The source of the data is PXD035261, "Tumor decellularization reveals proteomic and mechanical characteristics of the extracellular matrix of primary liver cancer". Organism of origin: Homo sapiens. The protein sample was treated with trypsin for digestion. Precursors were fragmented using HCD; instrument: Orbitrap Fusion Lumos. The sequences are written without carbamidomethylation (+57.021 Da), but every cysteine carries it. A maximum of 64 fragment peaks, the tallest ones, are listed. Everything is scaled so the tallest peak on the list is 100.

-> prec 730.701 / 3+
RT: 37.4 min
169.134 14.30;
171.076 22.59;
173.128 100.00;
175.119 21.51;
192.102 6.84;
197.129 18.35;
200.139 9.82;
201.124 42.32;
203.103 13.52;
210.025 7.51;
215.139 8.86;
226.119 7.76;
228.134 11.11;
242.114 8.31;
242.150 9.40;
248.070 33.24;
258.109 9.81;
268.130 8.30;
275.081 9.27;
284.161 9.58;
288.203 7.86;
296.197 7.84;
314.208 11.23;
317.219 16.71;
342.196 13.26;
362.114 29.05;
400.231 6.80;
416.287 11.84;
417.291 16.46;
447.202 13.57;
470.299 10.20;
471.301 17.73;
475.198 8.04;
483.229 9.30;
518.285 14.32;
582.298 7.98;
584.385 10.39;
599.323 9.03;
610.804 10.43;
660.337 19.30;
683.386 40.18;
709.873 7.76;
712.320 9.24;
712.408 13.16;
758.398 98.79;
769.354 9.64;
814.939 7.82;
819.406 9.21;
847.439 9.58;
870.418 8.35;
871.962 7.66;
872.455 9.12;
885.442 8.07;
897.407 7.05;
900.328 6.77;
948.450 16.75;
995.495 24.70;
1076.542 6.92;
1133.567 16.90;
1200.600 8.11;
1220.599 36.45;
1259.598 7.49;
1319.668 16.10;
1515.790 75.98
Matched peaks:
- y1 +R, 175.119
- y2 +I, 288.203
- y6, 819.406
- y7 +E, 948.450
- y8 +K, 1076.542
- y9 +G, 1133.567
- y10 +S, 1220.599
- y10^2, 610.804
- y11 +V, 1319.668
- y11^2, 660.337
- y12^2 +V, 709.873
- y13 +P, 1515.790
- y13^2, 758.398
- y14^2 +I, 814.939
- y15^2 +N, 871.962
- y17^2 +SC, 995.495
- b2 +TV, 201.124
- a2, 173.128
- int PV-28, 169.134
- int PV, 197.129
- int NI-28, 200.139
- int NI, 228.134
- int SC, 248.070
- int CN, 275.081
- int PVV, 296.197
- int SCN, 362.114
- int SCNI, 475.198
Proposed peptides:
1. TVSCNIPVVSGKECEEIIR (confidence 0.99)
Molecular formula: C91H156N26O32S2
Share of listed intensity explained: 61%
Backbone bonds with an ion: 13 of 18
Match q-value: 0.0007
Order taken from the database: T1-V2, S3-C4, C14-I17